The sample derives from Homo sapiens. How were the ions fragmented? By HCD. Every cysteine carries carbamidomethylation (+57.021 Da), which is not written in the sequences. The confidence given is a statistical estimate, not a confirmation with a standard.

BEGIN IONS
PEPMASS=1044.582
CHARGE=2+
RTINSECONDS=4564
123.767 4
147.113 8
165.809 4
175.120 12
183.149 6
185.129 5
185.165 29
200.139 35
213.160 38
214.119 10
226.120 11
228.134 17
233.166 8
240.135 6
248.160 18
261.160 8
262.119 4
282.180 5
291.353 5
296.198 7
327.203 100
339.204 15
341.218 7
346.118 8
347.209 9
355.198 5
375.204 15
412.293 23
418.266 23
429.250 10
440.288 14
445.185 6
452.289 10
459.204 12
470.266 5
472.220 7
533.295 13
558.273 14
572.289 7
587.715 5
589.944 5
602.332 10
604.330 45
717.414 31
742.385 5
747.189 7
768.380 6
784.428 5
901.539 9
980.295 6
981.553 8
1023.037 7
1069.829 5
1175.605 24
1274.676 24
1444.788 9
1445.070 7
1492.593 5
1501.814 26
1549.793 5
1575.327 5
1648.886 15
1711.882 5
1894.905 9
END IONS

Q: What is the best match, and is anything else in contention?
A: LVNIFGGIVNCAIIAN[Deamidated]GITK
Reliability: 99%

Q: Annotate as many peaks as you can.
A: 147.11 -> y1+, 248.16 -> y2+, 418.27 -> y4+, 533.30 -> y5+, 604.33 -> y6+, 717.41 -> y7+, 901.54 -> y9+, 1175.61 -> y11+, 1274.68 -> y12+, 1444.79 -> y14+, 1501.81 -> y15+, 1648.89 -> y16+, 213.16 -> b2+, 327.20 -> b3+, 440.29 -> b4+, 185.17 -> a2+, 412.29 -> a4+, 185.13 -> internal AI, 200.14 -> internal NI-CO, 214.12 -> internal VN, 228.13 -> internal NI, 233.17 -> internal IF-CO, 261.16 -> internal IF, 262.12 -> internal FGG, 346.12 -> internal NCA, 375.20 -> internal NIF, 445.19 -> internal VNCA, 459.20 -> internal NCAI

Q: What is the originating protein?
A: Succinate--CoA ligase [GDP-forming] subunit beta, mitochondrial (SUCLG2, Q96I99), residues 359 to 378.

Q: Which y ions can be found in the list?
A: y1, y2, y4, y5, y6, y7, y9, y11, y12, y14, y15 and y16.

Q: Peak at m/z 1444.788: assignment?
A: Ion y14+ is the peak at m/z 1444.788: the last 14 residues (GIVNCAIIANGITK), charge 1+.

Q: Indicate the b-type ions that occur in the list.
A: b2, b3 and b4.